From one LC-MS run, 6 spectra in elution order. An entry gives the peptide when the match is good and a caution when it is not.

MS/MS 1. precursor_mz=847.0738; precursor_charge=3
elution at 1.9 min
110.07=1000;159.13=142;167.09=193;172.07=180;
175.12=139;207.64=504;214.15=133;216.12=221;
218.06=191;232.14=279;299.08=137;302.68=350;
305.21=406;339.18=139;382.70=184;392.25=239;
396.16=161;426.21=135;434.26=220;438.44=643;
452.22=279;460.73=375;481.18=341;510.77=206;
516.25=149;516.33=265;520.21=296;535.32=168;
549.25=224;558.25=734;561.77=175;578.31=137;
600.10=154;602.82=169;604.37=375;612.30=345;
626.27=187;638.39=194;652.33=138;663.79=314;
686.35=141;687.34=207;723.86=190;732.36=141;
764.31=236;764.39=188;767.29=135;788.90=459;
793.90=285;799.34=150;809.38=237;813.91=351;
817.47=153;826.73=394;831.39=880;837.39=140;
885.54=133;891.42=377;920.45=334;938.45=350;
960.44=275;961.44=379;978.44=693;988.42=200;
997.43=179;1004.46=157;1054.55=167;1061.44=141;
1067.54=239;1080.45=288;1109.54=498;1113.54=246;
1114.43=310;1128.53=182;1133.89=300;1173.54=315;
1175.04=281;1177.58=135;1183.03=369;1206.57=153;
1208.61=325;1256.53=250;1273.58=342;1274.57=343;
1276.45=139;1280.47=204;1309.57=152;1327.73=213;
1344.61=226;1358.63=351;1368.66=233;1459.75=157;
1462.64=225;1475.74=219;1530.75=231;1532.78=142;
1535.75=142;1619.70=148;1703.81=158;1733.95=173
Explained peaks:
ion	m/z
y1	175.12
y2	232.14
y9	891.42
y10	978.44
y11++	558.25
y13	1273.58
y14	1344.61
b1	434.26
b3	604.37
b4	764.39
b6	938.45
b14	1703.81
y10-H2O	960.44
y11-H2O++	549.25
y13-NH3	1256.53
y14-H2O++	663.79
b6-H2O	920.45
b21-NH3++	1173.54
Imm-H	110.07
whole tag	305.21
Best hit: (tmtpro)-ELGC(cam)SSVRATGHSGGGC(cam)ISQGR picked at isotope +2 (confidence 90%)
Molecular formula: C94[13C]7H170N34[15N]2O36S2 | Theoretical neutral mass: 2536.2195 Da | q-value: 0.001 | Residues whose order the peaks leave open: L2-G3, V7-R8, T10-G11, G15-Q20

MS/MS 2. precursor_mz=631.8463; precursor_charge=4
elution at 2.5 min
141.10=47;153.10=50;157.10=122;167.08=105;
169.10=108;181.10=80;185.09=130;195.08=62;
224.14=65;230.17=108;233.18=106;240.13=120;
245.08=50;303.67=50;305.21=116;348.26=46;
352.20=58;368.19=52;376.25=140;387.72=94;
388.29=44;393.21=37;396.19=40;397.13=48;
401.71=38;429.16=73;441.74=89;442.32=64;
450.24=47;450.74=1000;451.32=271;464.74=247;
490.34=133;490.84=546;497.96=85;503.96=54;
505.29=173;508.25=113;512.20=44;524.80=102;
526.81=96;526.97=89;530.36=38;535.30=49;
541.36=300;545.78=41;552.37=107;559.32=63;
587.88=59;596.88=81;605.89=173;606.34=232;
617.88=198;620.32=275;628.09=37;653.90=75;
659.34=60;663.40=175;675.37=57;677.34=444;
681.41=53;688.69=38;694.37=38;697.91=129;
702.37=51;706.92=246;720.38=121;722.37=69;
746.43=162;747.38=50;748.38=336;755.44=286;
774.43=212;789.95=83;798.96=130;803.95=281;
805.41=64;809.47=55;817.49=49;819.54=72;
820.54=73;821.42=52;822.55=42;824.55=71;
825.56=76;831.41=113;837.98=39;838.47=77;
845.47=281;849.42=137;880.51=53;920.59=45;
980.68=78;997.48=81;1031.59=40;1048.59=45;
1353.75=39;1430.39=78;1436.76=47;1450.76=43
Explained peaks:
ion	m/z
y1	451.32
y2++	442.32
y3	980.68
y3++	490.84
y4++	541.36
y5++	605.89
y7++	697.91
y8++	746.43
y8+++	497.96
y9++	789.95
y9+++	526.97
y10++	838.47
y10+++	559.32
b1	376.25
b2	505.29
b3	620.32
b4	677.34
b5	748.38
b6	849.42
y5-H2O++	596.88
b6-H2O	831.41
a1	348.26
a5	720.38
internal PSN(-nh3)ET	512.20
whole tag	305.21
Best hit: (tmtpro)-AEDGATPSPSN(-nh3)ETPK(tmtpro)K(tmtpro) (confidence 75%)

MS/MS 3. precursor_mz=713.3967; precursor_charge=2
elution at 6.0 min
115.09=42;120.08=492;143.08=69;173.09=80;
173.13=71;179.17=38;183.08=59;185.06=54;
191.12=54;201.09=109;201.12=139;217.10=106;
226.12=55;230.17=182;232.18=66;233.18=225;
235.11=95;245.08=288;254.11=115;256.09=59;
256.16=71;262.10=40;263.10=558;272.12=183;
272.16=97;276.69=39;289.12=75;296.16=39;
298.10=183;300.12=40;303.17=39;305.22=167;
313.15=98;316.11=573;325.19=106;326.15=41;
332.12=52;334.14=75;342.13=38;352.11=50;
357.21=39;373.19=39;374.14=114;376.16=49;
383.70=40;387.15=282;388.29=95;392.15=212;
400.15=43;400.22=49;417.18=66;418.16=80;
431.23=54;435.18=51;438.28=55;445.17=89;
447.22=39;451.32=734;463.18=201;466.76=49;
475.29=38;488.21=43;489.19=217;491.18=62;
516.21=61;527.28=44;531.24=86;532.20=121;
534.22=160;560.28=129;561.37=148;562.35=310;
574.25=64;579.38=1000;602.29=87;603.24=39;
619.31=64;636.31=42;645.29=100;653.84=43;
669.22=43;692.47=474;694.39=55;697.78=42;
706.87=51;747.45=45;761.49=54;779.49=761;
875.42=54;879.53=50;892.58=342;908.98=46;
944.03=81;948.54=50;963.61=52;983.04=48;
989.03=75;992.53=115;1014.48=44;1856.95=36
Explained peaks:
ion	m/z
y1	451.32
y2	579.38
y3	692.47
y4	779.49
y5	892.58
y6	963.61
b2	263.10
b3	392.15
b4	463.18
b5	534.22
y2-H2O	561.37
y2-NH3	562.35
y4-H2O	761.49
y5-NH3++	438.28
b3-H2O	374.14
b4-H2O	445.17
b5-H2O	516.21
a2	235.11
a4	435.18
internal AA-CO	115.09
internal AA	143.08
internal EA-CO	173.09
internal LS-CO	173.13
internal EA-H2O	183.08
internal EA	201.09
internal LS	201.12
internal DE	245.08
internal EAA-H2O	254.11
internal AAL	256.16
internal EAA	272.12
internal ALS	272.16
internal DEA-H2O	298.10
internal DEA	316.11
internal DEAA	387.15
Imm-F	120.08
whole tag	305.22
Best hit: FDEAALSIQK(tmtpro) (confidence 99%)
Molecular formula: C58[13C]7H105N13[15N]2O20 | Theoretical neutral mass: 1424.7836 Da | Error: -3.3 ppm | Residues whose order the peaks leave open: F1-D2

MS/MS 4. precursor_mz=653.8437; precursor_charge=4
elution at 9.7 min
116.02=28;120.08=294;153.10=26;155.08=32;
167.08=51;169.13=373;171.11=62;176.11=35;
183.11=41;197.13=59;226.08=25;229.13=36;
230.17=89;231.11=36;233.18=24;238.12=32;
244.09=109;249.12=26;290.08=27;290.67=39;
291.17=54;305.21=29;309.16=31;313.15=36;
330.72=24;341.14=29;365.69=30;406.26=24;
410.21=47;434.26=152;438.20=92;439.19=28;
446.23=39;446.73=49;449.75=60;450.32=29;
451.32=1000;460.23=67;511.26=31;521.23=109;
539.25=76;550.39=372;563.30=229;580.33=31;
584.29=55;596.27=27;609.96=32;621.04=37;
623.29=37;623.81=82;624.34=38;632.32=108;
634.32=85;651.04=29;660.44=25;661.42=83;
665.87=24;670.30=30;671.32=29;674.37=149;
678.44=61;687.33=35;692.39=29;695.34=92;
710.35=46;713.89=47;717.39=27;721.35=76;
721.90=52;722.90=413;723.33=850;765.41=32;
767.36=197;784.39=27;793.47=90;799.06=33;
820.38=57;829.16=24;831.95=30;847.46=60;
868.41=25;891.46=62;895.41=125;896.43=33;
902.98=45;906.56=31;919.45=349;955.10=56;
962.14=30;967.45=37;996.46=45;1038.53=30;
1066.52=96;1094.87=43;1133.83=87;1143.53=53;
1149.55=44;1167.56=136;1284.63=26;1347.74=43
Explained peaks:
ion	m/z
y1	451.32
y2	550.39
y3	678.44
y4	793.47
y5	906.56
y10	1347.74
y10++	674.37
y11++	722.90
b1	434.26
b2	563.30
b3	723.33
b4	820.38
b5	919.45
b6	1066.52
b7	1167.56
y3-NH3	661.42
y10-NH3++	665.87
y11-H2O++	713.89
b7-H2O	1149.55
a1	406.26
a3	695.34
a5	891.46
a6	1038.53
internal PG	155.08
internal PV-CO	169.13
internal PV	197.13
internal FT-H2O	231.11
internal DQ	244.09
internal FT	249.12
internal EC(cam)	290.08
internal PGGE	341.14
internal PPGGE	438.20
internal PPGGET	539.25
Imm-F	120.08
whole tag	305.21
Best hit: (tmtpro)-EEC(cam)PVFTPPGGETLDQVK(tmtpro) picked at isotope +1 (confidence 99%)
Molecular formula: C103[13C]14H185N23[15N]4O37S | Theoretical neutral mass: 2610.3496 Da | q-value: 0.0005 | Residues whose order the peaks leave open: P9-T13

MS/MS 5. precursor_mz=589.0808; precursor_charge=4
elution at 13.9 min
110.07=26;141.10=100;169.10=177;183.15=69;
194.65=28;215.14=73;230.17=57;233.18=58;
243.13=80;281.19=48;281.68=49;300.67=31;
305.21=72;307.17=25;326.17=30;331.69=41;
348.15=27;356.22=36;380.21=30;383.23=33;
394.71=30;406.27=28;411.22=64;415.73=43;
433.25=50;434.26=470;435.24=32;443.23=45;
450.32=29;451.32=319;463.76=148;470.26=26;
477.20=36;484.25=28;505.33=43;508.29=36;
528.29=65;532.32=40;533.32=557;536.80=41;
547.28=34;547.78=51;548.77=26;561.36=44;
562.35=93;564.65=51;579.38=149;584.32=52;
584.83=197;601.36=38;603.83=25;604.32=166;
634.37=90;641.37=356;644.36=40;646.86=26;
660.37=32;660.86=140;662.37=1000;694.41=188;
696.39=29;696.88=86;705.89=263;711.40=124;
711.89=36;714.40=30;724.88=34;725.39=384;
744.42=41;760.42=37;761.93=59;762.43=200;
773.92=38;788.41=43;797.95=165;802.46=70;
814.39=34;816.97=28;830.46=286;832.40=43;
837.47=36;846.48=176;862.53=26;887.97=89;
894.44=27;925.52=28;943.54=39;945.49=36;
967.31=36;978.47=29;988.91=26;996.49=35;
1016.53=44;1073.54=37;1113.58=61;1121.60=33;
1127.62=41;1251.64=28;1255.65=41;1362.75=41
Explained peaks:
ion	m/z
y1	451.32
y2	579.38
y3	694.41
y6++	528.29
y7++	584.83
y8++	641.37
y9++	705.89
y10++	762.43
y11++	797.95
y12++	846.48
b1	434.26
b2	533.32
b3	662.37
b5	830.46
b6	943.54
y2-H2O	561.36
y2-NH3	562.35
y2-NH3++	281.68
y9-H2O++	696.88
y12-H2O++	837.47
b3-H2O	644.36
a2	505.33
a3	634.37
a5	802.46
internal PA-CO	141.10
internal PA	169.10
internal LE-CO	215.14
internal LE	243.13
internal VEP	326.17
internal LEL	356.22
internal EPAL	411.22
whole tag	305.21
Best hit: (tmtpro)-EVEPALELLEPIDQK(tmtpro) with a sodium ion in place of a proton (+21.982 Da) (unlocalised) (confidence 90%)

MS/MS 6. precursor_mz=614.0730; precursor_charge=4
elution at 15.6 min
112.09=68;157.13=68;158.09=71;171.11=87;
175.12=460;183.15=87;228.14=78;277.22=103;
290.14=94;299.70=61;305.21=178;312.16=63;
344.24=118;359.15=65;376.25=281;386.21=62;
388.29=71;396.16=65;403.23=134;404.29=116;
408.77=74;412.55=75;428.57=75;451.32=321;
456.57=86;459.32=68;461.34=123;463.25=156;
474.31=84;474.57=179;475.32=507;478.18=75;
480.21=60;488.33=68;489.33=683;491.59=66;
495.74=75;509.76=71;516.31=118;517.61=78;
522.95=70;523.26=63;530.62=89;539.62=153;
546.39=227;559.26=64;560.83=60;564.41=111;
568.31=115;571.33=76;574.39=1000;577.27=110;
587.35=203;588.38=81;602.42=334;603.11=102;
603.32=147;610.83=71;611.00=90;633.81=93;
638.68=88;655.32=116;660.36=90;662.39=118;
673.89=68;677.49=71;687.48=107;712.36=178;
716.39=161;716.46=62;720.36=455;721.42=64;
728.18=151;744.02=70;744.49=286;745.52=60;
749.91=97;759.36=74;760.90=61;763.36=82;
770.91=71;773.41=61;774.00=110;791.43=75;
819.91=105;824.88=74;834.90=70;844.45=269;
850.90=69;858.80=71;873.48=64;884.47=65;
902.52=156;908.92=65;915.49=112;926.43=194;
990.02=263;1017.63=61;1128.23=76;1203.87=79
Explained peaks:
ion	m/z
y1	175.12
y2	290.14
y3	403.23
y4	516.31
y5	587.35
y6	716.39
y8	844.45
y9	915.49
y13++	655.32
y18++	926.43
b1	376.25
b2	489.33
b3	602.42
b4	716.46
b6	902.52
y1-NH3	158.09
y3-NH3	386.21
y16-H2O++	824.88
a2	461.34
Imm-R-NH3	112.09
whole tag	305.21
Best hit: (tmtpro)-ALINADELASDVAGAEALLDR with a sodium ion in place of a proton (+21.982 Da) (unlocalised) (confidence 90%)

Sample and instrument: Source organism: Homo sapiens. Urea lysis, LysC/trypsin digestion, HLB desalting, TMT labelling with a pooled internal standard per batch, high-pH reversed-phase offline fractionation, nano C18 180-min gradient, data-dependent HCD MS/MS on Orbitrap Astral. The sample: run type: fraction series; material: spinal cord tissue; extract: high-pH reversed-phase peptide fraction; fraction: 60. Enzyme: trypsin. The instrument was Orbitrap Astral, and the fragmentation method was HCD.